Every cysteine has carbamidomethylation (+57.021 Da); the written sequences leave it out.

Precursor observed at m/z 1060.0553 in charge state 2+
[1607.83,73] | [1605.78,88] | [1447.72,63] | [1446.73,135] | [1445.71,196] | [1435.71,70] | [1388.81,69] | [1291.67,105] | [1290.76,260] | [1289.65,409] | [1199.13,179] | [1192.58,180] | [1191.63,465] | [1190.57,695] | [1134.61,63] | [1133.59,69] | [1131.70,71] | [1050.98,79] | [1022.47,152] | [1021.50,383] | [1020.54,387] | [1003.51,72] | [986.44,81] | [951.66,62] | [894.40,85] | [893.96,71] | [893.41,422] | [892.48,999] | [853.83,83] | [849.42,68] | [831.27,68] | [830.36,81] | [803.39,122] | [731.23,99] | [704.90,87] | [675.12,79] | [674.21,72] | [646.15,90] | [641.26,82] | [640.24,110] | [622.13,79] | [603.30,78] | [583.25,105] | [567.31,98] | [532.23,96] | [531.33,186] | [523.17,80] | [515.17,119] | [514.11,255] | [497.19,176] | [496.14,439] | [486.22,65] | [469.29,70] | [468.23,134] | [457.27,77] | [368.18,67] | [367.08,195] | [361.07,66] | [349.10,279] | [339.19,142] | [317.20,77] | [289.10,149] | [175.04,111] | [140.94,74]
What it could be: {"(pyro)-QPASFCGVVGIKPTYGLVSR": "very high"}
Mods: cyclisation to pyroglutamate on the N-terminus; Monoisotopic mass: 2118.0932 Da; Precursor error: +1.3 ppm; Explained intensity: 68%; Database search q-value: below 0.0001; Source protein: Glutamyl-tRNA(Gln) amidotransferase subunit A (gatA, Q113L8); Position in protein: 177-196; Organism: Trichodesmium erythraeum; Observed mass: 2118.096 Da; Residues whose order the peaks leave open: Q1-S4, P13-Y15, G16-L17, V18-S19
Matched peaks: 175.04 y1; 339.19 a4; 349.10 b4-18; 361.07 y3; 367.08 b4; 368.18 b4 iso1; 457.27 y4-17; 486.22 a5; 496.14 b5-18; 514.11 b5; 515.17 b5 iso1; 531.33 y5; 567.31 y10^2; 646.15 a6; 674.21 b6; 731.23 b7; 803.39 y15^2; 830.36 b8; 892.48 y8; 893.41 y8 iso1; 986.44 b10; 1003.51 y9-17; 1020.54 y9; 1050.98 prec-18^2; 1133.59 y10; 1190.57 y11; 1191.63 y11 iso1; 1289.65 y12; 1290.76 y12 iso1; 1388.81 y13; 1445.71 y14; 1446.73 y14 iso1; 1605.78 y15

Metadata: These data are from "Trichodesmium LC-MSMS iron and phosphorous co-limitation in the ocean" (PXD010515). The sample under study is from Trichodesmium erythraeum IMS101. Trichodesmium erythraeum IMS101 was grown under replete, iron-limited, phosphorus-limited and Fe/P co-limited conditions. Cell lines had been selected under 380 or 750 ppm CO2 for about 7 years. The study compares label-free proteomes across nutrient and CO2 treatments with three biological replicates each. Sample conditions: strain: IMS101. Cleaved with trypsin. Measured on Orbitrap Fusion. Fragment masses are of low resolution, good to about 0.5 m/z.